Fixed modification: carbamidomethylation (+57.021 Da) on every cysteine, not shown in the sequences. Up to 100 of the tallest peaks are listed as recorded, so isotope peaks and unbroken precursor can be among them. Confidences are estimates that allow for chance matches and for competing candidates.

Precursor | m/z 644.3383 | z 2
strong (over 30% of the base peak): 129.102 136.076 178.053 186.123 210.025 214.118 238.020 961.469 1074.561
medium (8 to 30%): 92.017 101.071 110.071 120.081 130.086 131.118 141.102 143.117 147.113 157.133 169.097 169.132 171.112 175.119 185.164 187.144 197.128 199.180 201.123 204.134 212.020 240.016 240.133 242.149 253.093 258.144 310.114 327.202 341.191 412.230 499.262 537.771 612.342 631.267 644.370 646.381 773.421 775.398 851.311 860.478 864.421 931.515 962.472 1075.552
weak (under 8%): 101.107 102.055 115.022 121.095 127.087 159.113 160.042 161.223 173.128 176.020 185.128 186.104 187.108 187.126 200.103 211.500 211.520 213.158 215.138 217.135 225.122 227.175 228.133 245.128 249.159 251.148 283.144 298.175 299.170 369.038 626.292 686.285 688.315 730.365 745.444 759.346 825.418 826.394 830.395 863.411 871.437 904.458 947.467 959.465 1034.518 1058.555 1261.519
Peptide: NVLGEYLSAHGK 99%
Mods: none
Formula: C57H90N16O18
Calculated mass: 1286.6619 Da
Matched intensity: 38%
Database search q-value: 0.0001
Residues the ladder does not order: N1-V2
Annotated peaks: 186.123 (a2), 129.102 (y1-H2O), 214.118 (b2), 961.469 (y9), 1074.561 (y10), 136.076 (imm. Y), 110.071 (imm. H), 147.113 (y1), 341.191 (y3), 962.472 (y9 13C), 499.262 (y5), 775.398 (y7), 327.202 (b3), 130.086 (y1-NH3), 412.230 (y4), 204.134 (y2), 612.342 (y6), 187.108 (y2-NH3), 102.055 (imm. E), 101.107 (imm. K), 187.126 (a2 13C), 904.458 (y8)

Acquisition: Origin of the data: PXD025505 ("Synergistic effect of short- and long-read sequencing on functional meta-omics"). Experimental condition: organism: human gut metagenome; material: feces; clinical group: healthy; extract: protein fraction from sequential DNA/RNA/protein extraction, in-gel tryptic digest. Digest: trypsin. Acquisition was done on Q Exactive HF.